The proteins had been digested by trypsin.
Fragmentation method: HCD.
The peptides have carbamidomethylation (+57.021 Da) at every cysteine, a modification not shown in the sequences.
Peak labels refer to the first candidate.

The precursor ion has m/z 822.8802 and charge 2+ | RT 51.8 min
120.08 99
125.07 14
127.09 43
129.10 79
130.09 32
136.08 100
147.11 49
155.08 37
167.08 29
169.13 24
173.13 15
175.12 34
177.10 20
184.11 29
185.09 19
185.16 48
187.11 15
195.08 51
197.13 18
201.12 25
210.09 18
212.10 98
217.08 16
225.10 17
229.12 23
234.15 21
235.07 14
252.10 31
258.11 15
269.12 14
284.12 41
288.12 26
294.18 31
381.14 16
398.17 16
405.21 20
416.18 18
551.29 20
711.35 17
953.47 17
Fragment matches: 147.11: y1 +K, 294.18: y2 +F, 551.29: y4 +EQ, 212.10: b2 +NP, 269.12: b3 +G, 398.17: b4 +E, 129.10: y1-H2O, 130.09: y1-NH3, 405.21: y3-NH3, 195.08: b2-NH3, 252.10: b3-NH3, 381.14: b4-NH3, 184.11: a2, 127.09: int PG-CO, 155.08: int PG, 201.12: int VE-CO, 217.08: int SE, 229.12: int VE, 258.11: int EQ, 284.12: int PGE, 288.12: int SEA, 120.08: imm. F, 136.08: imm. Y
Putative peptide: NPGEYSEAFVEQFK, probability 90%
Intensity explained: 72%
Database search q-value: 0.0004
Observed mass: 1643.746 Da
Residues whose order the peaks leave open: N1-P2, Y5-V10, E11-Q12